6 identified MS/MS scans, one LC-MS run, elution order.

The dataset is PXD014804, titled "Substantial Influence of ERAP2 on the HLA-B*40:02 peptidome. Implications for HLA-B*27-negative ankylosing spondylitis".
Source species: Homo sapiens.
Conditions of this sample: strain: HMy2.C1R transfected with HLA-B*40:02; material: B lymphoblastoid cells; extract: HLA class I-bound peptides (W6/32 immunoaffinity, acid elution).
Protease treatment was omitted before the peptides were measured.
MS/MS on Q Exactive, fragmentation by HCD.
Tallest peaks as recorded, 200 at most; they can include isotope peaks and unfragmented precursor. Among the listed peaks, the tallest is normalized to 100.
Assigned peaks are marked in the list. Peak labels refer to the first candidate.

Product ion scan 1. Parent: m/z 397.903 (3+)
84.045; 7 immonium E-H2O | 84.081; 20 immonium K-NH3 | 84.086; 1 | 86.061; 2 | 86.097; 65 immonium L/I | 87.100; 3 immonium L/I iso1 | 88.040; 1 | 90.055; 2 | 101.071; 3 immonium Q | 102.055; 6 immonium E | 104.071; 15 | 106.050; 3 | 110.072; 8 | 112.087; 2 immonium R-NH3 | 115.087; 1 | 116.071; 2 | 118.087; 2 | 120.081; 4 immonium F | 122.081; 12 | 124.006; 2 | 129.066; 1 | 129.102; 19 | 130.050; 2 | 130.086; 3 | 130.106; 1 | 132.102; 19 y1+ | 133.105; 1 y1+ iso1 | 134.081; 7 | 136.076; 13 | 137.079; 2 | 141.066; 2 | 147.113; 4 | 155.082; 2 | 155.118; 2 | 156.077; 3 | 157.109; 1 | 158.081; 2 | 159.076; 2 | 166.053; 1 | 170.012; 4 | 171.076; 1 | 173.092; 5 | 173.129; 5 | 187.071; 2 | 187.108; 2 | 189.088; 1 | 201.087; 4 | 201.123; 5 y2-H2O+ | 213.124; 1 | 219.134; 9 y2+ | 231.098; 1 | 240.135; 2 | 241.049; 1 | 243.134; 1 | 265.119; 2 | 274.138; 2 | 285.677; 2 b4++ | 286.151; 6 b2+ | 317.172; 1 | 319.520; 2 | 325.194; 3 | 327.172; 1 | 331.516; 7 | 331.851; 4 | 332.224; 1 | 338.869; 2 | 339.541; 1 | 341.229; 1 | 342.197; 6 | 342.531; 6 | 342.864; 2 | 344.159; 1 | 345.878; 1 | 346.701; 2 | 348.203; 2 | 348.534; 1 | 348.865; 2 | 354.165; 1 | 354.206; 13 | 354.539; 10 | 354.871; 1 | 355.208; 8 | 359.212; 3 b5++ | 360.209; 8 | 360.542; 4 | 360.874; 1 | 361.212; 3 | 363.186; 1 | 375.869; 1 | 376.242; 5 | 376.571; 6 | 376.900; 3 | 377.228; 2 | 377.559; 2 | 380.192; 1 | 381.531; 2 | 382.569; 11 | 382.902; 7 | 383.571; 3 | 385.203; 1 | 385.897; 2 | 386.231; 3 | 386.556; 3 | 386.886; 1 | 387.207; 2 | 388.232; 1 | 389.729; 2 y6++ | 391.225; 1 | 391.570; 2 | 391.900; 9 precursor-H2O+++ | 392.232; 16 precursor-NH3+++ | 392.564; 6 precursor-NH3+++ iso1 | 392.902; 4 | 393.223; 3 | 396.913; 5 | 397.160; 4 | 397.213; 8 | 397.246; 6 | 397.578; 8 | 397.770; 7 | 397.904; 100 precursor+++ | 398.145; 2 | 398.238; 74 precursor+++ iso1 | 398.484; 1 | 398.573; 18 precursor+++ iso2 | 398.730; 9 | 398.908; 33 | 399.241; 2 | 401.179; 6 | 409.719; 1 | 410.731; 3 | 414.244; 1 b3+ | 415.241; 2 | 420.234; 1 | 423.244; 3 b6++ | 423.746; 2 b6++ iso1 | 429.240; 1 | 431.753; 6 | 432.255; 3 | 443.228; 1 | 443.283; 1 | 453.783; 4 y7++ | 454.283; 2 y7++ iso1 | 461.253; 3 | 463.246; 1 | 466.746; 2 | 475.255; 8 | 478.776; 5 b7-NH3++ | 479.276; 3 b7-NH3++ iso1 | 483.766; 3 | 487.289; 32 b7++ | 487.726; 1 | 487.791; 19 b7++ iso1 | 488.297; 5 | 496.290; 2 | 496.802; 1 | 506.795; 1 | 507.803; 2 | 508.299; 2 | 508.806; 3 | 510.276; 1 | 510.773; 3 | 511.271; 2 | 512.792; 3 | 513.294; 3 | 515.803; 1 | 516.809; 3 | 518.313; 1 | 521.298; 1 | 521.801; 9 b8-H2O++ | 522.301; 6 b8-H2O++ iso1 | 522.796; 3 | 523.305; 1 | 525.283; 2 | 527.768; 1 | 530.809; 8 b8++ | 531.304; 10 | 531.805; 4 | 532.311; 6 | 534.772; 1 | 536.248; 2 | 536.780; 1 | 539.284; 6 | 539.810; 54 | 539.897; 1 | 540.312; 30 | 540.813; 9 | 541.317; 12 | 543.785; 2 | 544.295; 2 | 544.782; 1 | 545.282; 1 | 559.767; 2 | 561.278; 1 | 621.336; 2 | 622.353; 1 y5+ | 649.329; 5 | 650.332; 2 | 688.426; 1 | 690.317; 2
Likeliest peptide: REKRFQKSL (prob. 99%)
Theoretical neutral mass: 1190.6884 Da | Taxon: Homo sapiens

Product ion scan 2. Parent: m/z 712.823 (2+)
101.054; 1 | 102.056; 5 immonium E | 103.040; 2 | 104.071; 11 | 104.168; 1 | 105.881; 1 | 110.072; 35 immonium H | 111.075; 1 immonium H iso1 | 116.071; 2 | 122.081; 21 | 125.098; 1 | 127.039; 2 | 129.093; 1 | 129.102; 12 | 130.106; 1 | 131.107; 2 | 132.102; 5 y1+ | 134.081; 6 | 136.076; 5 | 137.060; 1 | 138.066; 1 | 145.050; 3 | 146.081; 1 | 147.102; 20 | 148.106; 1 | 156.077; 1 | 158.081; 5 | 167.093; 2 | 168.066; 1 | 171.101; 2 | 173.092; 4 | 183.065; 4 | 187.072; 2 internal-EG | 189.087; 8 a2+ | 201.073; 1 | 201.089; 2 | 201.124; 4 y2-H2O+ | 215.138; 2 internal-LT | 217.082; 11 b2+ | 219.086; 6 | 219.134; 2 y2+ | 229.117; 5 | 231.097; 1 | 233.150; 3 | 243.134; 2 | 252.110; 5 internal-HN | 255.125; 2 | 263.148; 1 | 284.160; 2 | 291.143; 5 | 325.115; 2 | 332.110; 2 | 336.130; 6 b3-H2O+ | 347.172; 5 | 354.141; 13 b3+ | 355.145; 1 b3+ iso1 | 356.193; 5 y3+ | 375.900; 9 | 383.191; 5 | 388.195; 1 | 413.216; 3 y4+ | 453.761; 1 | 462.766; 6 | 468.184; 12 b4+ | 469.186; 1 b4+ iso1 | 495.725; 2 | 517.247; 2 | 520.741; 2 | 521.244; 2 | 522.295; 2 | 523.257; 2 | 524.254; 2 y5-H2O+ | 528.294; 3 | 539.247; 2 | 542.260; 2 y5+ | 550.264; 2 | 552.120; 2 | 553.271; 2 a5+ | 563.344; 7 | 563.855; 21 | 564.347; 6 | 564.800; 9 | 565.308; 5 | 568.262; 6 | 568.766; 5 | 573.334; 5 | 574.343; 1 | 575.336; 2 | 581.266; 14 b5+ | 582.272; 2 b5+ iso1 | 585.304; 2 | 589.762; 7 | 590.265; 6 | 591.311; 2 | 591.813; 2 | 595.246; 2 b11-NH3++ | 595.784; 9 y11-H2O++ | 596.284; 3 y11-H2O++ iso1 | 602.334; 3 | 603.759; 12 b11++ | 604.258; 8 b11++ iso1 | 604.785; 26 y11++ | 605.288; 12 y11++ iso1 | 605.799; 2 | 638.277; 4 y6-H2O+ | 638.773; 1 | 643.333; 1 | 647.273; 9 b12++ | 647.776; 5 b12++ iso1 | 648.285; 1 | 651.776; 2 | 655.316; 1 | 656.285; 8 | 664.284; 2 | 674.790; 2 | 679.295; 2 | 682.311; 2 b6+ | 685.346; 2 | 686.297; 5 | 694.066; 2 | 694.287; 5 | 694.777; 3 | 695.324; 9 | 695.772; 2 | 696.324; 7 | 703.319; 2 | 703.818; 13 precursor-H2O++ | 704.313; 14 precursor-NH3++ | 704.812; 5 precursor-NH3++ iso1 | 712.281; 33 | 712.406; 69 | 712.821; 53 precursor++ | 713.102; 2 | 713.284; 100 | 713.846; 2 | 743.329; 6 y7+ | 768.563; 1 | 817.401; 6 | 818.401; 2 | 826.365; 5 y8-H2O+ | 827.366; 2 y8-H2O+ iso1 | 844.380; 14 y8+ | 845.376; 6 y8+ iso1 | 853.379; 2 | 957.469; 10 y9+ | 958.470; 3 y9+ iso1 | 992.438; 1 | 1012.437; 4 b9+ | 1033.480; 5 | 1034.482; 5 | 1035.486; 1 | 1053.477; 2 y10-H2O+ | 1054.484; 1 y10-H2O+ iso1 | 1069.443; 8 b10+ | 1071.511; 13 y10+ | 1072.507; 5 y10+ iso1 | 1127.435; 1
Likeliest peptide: SEHNLTSNEGHSL (prob. 99%)
Theoretical neutral mass: 1423.6328 Da | Taxon: Homo sapiens

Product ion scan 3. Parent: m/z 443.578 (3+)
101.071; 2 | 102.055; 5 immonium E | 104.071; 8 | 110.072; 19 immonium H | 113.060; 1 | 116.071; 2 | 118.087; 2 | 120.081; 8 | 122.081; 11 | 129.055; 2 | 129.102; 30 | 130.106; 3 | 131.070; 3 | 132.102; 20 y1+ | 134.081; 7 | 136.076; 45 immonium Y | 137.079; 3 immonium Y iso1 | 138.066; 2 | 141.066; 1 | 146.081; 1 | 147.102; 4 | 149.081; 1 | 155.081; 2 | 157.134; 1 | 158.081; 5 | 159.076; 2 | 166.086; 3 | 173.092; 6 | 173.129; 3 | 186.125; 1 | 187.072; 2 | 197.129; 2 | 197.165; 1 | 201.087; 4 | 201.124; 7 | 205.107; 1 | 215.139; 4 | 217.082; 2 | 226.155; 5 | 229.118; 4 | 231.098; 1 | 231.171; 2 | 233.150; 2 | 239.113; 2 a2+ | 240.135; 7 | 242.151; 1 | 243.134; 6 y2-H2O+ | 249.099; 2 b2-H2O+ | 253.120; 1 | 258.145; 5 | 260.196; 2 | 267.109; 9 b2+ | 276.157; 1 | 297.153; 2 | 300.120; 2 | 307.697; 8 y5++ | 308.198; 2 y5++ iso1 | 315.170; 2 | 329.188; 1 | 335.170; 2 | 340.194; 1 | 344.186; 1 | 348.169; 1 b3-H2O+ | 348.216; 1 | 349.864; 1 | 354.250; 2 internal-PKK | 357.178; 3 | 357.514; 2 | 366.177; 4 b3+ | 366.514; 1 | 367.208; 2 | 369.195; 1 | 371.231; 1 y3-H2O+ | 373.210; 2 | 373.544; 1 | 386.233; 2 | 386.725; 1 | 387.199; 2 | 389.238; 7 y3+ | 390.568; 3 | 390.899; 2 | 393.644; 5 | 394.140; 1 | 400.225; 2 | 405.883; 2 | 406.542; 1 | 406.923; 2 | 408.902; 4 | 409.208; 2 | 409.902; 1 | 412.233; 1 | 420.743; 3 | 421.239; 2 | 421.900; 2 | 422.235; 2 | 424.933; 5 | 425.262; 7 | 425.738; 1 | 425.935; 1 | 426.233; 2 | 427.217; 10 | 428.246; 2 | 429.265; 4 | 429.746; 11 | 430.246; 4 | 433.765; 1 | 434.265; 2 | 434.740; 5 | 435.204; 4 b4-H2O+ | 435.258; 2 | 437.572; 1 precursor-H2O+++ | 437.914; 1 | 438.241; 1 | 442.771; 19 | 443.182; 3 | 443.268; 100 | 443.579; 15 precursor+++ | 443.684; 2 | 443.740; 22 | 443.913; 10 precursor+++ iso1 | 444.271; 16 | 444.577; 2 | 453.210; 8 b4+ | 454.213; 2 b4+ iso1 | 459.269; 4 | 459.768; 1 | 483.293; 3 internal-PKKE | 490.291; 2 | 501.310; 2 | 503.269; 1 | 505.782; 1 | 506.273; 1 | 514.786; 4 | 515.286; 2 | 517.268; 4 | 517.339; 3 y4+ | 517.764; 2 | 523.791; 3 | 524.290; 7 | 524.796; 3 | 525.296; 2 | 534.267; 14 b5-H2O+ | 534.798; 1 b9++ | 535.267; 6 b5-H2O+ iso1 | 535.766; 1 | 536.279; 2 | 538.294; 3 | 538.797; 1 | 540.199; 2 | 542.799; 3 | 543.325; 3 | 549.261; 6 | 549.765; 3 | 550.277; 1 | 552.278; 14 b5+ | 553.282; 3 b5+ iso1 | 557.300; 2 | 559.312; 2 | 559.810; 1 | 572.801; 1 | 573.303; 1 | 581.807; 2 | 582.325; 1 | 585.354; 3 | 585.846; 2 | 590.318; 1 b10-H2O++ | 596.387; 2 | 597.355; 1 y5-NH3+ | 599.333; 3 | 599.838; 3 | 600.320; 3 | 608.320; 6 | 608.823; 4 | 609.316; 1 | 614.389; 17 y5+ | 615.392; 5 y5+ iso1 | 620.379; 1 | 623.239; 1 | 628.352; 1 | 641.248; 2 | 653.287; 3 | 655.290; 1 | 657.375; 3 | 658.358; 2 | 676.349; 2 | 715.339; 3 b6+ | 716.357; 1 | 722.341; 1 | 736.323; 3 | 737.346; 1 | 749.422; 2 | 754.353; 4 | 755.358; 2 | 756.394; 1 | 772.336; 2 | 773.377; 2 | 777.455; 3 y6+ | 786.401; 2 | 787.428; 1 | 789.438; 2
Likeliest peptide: HEVSVYPKKEL (prob. 99%)
Theoretical neutral mass: 1327.7136 Da | Taxon: Homo sapiens

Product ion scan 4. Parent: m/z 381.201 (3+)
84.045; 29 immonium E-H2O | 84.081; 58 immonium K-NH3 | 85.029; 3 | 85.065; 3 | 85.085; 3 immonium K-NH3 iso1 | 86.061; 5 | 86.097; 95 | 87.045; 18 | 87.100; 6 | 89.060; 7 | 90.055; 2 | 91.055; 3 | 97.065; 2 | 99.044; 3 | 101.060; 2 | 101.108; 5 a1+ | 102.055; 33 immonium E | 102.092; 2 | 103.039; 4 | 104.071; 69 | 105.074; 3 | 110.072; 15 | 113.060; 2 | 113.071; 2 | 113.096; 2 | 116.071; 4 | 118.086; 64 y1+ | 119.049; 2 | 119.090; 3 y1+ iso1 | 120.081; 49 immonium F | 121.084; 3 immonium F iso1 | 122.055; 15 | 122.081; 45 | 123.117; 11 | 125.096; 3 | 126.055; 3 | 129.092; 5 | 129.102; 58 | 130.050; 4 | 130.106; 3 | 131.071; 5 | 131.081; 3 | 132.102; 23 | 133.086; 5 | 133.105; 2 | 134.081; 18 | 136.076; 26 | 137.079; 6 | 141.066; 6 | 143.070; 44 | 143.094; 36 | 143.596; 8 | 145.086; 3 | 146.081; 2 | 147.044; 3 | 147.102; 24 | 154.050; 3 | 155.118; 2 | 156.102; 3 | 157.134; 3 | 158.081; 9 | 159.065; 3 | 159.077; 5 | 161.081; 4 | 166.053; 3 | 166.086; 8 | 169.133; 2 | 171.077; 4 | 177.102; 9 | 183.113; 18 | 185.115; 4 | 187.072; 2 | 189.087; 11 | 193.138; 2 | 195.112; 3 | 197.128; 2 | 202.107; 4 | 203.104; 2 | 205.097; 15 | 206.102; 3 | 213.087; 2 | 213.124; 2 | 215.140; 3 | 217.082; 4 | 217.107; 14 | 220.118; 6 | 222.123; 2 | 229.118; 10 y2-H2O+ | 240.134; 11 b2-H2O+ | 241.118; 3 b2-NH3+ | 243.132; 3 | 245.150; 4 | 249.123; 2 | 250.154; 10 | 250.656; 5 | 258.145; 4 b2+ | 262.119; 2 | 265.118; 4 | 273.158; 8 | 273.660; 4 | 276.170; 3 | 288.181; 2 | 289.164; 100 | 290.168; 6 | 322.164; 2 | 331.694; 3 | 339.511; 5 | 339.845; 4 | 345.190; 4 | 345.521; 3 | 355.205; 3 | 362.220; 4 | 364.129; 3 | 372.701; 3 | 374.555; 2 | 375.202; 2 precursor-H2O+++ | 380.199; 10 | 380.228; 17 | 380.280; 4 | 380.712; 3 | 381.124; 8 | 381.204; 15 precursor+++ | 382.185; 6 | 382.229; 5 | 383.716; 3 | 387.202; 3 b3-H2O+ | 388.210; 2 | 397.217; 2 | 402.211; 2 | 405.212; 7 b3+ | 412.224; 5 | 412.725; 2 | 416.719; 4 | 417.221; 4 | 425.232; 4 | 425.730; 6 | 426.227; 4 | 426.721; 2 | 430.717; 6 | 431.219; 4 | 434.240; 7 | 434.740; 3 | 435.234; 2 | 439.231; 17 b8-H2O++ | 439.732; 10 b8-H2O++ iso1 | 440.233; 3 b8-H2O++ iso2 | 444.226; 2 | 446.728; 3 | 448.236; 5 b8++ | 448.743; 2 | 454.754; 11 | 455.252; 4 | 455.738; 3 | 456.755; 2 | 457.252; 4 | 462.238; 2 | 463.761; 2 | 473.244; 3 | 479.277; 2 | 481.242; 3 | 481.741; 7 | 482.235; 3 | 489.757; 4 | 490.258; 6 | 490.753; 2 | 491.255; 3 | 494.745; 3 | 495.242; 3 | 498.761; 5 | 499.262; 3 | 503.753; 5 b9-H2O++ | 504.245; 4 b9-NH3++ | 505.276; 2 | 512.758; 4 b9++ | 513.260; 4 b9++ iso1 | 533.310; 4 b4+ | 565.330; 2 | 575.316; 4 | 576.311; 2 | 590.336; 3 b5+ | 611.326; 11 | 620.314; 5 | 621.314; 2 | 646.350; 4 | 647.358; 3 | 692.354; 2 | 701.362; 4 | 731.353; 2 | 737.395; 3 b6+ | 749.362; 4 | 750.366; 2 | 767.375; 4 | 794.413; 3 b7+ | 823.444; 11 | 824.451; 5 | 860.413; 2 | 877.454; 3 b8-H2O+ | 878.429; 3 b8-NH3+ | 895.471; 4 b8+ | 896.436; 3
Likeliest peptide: KEFKGFGTEV (prob. 99%)
Theoretical neutral mass: 1140.5815 Da | Taxon: Homo sapiens

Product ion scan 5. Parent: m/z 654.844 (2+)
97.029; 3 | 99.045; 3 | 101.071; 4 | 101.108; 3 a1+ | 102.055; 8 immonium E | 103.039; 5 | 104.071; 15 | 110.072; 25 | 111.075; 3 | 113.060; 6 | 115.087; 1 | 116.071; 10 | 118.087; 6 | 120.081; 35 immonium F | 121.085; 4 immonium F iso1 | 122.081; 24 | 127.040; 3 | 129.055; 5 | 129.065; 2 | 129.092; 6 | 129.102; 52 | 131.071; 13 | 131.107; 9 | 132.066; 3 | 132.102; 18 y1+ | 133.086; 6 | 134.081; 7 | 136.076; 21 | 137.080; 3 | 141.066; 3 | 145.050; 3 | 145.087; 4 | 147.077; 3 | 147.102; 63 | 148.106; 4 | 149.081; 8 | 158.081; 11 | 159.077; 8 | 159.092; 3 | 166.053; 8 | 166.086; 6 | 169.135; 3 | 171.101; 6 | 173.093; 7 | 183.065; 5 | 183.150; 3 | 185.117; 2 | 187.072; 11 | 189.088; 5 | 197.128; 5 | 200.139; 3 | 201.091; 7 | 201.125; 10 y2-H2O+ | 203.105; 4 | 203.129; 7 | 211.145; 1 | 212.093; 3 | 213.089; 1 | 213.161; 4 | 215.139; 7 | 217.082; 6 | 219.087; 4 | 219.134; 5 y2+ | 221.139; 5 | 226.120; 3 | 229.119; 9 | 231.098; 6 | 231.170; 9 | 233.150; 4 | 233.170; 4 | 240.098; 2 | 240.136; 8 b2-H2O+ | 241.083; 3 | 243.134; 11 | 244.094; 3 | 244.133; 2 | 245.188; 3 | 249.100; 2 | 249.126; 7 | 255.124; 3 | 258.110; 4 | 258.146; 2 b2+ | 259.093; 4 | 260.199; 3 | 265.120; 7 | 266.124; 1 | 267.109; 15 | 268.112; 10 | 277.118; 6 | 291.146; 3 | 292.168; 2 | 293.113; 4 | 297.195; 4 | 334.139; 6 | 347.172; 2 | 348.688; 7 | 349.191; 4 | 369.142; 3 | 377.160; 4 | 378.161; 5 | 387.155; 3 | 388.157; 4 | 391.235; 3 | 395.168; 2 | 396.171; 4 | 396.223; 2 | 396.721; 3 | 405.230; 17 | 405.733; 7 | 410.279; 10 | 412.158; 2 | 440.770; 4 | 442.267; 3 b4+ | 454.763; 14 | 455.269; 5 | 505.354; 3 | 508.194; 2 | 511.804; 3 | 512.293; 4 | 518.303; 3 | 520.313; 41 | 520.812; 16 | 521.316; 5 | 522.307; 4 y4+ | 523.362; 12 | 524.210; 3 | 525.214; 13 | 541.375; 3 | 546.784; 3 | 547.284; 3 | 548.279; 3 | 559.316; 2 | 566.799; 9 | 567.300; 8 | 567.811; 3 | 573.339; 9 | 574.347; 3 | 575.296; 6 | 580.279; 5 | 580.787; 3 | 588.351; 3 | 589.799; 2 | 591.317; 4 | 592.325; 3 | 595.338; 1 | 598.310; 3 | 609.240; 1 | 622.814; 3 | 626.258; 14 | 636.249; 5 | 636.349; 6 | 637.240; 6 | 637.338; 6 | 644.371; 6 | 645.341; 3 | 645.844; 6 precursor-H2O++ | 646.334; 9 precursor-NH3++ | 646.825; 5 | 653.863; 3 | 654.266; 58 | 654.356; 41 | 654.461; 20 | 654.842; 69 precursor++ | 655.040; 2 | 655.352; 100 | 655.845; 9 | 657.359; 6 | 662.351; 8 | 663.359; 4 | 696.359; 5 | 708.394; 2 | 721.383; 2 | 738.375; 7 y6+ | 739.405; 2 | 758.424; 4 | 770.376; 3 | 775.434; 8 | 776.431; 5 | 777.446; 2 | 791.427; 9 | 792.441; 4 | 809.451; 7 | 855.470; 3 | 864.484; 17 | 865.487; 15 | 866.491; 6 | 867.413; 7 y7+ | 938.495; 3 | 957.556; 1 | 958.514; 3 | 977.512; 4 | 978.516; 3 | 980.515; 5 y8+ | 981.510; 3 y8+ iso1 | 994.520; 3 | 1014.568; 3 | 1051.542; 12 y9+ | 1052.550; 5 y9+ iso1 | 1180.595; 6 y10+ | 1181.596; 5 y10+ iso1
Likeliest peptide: KEALESEFRSL (prob. 90%)
Theoretical neutral mass: 1307.6721 Da | Taxon: Homo sapiens

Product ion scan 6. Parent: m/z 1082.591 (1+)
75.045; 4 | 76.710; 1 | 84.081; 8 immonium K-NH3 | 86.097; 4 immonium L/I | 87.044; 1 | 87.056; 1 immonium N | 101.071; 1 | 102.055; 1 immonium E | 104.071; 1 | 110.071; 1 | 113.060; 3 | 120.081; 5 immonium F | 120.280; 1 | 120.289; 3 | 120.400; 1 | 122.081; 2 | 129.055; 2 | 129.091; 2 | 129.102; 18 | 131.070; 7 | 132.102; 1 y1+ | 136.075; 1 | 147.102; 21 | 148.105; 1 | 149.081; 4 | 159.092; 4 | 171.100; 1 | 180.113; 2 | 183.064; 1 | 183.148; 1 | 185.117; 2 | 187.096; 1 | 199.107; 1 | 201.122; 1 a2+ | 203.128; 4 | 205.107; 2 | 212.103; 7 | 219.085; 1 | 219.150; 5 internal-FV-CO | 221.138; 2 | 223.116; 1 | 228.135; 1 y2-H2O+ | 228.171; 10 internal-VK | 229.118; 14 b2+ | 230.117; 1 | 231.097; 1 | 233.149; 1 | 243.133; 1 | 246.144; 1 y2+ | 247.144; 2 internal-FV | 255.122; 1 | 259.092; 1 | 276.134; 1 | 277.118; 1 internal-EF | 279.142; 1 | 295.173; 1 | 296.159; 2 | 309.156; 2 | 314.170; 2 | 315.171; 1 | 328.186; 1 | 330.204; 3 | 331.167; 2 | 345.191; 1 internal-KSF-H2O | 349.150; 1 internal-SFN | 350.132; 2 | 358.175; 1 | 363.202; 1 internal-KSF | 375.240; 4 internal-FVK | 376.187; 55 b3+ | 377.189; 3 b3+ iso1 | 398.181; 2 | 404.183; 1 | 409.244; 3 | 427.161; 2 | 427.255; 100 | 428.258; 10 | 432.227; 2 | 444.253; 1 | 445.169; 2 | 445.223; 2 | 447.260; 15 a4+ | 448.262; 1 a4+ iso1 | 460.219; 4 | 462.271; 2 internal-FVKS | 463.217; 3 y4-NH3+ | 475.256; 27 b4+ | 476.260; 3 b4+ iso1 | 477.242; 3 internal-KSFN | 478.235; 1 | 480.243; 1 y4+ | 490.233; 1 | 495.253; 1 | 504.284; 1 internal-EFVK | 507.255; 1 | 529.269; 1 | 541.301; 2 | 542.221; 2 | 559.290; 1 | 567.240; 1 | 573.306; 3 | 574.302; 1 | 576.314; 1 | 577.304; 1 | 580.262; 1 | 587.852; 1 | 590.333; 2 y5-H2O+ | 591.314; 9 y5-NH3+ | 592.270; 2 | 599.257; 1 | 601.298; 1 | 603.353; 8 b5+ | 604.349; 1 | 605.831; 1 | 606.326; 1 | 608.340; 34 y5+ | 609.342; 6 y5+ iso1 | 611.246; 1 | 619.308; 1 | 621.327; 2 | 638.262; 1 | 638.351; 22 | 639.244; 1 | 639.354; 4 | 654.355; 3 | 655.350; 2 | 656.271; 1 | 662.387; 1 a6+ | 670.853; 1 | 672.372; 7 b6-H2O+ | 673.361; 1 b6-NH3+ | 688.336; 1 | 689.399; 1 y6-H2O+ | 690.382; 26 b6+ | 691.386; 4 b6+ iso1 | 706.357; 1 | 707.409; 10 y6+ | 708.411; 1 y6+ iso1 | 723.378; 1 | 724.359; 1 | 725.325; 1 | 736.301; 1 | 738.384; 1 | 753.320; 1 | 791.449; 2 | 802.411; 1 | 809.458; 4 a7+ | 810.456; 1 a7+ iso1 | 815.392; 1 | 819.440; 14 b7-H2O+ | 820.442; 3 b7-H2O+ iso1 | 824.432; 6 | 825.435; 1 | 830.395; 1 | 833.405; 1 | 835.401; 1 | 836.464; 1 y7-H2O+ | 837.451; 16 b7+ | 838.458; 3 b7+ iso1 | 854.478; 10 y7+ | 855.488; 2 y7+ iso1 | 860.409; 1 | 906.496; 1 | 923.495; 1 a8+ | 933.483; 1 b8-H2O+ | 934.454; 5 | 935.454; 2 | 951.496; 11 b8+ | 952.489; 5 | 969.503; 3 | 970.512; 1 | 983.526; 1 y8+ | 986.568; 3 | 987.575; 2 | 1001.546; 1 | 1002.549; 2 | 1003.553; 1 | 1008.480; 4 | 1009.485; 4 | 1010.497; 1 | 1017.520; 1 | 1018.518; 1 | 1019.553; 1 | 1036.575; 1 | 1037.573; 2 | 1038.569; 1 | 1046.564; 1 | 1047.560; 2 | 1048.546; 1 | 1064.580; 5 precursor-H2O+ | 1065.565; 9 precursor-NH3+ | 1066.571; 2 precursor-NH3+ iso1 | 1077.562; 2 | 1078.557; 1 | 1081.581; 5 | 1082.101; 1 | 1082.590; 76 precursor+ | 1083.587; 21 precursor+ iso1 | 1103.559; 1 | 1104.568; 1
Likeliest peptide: VEFVKSFNL (prob. 99%)
Theoretical neutral mass: 1081.5808 Da | Taxon: Homo sapiens
Likely co-fragmented peptide: EEWPNPPTL/1 at m/z 1082.52, with y2+ = 233.149, b2+ = 259.092, y3+ = 330.204, y4+ = 427.255, b3+ = 445.169, y5+ = 541.301, b4+ = 542.221, y6+ = 638.351, b5+ = 656.271, b6+ = 753.320, y7+ = 824.432